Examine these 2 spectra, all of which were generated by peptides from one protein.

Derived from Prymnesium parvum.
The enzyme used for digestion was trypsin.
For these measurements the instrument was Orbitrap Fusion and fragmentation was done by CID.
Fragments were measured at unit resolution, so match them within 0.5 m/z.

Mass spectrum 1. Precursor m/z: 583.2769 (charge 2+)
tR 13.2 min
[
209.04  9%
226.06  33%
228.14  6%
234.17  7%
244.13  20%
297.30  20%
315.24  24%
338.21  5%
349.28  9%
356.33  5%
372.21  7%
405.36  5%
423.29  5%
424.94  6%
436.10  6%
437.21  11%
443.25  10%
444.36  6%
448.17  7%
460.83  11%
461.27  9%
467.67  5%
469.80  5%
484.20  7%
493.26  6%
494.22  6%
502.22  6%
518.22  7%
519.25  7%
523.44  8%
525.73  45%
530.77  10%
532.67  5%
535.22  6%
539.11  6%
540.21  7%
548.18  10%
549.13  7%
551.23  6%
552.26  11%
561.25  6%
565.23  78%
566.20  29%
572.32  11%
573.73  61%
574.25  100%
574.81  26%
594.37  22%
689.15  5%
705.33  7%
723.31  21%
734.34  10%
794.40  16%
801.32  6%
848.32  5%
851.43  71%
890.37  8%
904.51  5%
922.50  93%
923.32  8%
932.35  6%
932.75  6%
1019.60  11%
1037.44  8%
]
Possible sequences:
1. DKAGAEASAMSK [99%]
Peak identities:
234.17 y2
523.44 y5
594.37 y6
723.31 y7
794.40 y8
851.43 y9
922.50 y10
525.73 y11++
244.13 b2
315.24 b3
372.21 b4
443.25 b5
572.32 b6
801.32 b9
932.35 b10
1019.60 b11
705.33 y7-H2O
226.06 b2-H2O
297.30 b3-H2O
574.25 p-H2O++
923.32 y10 isotope

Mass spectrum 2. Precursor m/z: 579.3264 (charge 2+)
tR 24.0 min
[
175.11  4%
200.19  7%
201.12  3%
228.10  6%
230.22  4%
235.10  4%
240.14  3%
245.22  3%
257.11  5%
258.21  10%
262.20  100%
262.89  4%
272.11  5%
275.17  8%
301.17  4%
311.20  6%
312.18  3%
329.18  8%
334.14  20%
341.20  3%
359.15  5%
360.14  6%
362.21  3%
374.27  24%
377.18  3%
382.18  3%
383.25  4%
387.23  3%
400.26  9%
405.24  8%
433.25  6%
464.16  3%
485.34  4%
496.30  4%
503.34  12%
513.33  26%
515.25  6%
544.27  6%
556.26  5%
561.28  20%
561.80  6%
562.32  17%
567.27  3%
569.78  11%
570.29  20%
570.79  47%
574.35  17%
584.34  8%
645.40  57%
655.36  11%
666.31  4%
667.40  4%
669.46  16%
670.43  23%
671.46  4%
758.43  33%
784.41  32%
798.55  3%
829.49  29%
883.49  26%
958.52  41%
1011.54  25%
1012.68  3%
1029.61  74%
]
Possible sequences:
1. KAEALAAEVQK [99%]
Peak identities:
275.17 y2
374.27 y3
503.34 y4
574.35 y5
645.40 y6
758.43 y7
829.49 y8
958.52 y9
1029.61 y10
515.25 y10++
200.19 b2
329.18 b3
400.26 b4
513.33 b5
584.34 b6
655.36 b7
784.41 b8
883.49 b9
1011.54 b10
258.21 y2-NH3
311.20 b3-H2O
382.18 b4-H2O
383.25 b4-NH3
496.30 b5-NH3
567.27 b6-NH3
301.17 a3
570.79 p-H2O++
1012.68 b10 isotope

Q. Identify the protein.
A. Methyl-accepting transducer domain-containing protein (AB1Y20_013149, A0AB34IMR1).